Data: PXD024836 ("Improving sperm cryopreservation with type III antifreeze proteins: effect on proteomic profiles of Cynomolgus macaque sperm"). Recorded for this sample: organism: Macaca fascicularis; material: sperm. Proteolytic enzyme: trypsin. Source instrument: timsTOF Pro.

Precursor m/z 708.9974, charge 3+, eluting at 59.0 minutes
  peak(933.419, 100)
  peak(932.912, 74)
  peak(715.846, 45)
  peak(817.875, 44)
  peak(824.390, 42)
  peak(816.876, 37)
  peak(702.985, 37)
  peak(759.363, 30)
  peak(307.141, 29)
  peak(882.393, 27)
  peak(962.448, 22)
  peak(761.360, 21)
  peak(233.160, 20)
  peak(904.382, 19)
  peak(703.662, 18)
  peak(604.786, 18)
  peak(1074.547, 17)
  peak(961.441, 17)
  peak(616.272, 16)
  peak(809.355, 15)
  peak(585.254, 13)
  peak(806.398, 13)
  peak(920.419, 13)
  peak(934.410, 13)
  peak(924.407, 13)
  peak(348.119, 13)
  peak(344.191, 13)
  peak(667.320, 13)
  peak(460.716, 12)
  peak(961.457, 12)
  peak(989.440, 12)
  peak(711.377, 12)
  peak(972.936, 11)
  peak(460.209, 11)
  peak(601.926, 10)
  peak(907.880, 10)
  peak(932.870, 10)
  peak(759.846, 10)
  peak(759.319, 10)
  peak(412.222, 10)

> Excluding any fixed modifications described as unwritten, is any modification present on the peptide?
Yes, as follows: carbamidomethylation on C16.

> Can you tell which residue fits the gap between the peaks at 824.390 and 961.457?
The separation is 137.067, consistent with histidine (H) at residue mass 137.059.

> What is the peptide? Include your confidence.
FLTMDSPMQIHFEQLC[Carbamidomethyl]K [0.99]

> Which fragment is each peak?
933.419 y15^2 M+1 | 932.912 y15^2 | 715.846 y11^2 | 824.390 y6 | 816.876 y13^2 | 702.985 precursor-H2O^3 | 759.363 y12^2 | 307.141 y2 | 882.393 y14^2 | 233.160 a2 | 1074.547 y8 | 924.407 y15-NH3^2 | 348.119 internal TMD | 344.191 b3-H2O | 667.320 y10^2 | 961.457 y7

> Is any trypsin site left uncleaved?
Count: 0.

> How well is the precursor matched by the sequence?
Since the calculated m/z is 709.0020, the error works out to -6.5 ppm.

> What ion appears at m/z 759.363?
The annotation at m/z 759.363 is y12^2, which stands for the last 12 residues (SPMQIHFEQLCK), charge 2+.

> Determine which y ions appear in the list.
y2, y6, y7, y8, y10, y11, y12, y13, y14 and y15.